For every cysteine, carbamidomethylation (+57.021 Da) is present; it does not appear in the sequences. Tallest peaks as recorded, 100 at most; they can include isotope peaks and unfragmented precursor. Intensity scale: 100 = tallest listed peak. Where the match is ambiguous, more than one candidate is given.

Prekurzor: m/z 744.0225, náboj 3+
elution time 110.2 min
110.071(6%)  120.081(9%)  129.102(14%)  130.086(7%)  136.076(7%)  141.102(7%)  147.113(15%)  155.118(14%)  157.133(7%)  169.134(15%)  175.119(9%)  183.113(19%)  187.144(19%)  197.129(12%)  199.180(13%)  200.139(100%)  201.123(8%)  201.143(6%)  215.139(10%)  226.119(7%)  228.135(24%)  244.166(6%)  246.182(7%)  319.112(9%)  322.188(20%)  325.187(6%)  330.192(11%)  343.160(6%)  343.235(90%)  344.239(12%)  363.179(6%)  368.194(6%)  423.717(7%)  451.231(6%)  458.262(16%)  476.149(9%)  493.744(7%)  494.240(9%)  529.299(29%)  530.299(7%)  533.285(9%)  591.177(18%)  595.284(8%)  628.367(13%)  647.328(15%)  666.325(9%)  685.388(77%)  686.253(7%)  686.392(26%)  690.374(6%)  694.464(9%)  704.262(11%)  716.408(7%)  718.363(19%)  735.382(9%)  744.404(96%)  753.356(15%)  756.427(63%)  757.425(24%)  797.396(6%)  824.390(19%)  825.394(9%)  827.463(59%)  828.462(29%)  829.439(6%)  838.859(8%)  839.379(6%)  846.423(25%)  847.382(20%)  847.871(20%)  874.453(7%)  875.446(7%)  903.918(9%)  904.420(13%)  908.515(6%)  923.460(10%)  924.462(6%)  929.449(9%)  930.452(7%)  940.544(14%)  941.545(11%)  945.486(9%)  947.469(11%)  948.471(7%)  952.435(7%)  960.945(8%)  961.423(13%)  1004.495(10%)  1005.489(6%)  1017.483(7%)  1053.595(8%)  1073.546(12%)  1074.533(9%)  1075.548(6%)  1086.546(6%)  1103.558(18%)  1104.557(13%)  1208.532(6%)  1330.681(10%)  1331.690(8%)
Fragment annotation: [(175.119, "y1 +R"), (322.188, "y2 +F"), (494.240, "y4 +GD"), (595.284, "y5 +T"), (666.325, "y6 +A"), (753.356, "y7 +S"), (824.390, "y8 +A"), (923.460, "y9 +V"), (1208.532, "b11"), (199.180, "a2"), (120.081, "F immonium"), (825.394, "y8+i"), (924.462, "y9+i")]
Top hit: LLDSSDEFTAEVVASATGDFR
Confidence: 0.90
Competing matches: none close
Chemical formula: C96H148N24O37 | Calculated mass: 2229.0437 Da | Share of listed intensity explained: 9% | Order not shown by the fragments: L1-E11, G18-D19

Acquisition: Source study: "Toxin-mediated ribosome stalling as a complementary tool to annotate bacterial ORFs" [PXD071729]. Sampled organism(s): Mycobacterium tuberculosis H37Rv. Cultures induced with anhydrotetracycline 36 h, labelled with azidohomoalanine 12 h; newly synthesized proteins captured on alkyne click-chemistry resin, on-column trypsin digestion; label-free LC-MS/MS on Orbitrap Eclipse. Digestion of the proteins employed trypsin. Data acquired on Orbitrap Eclipse.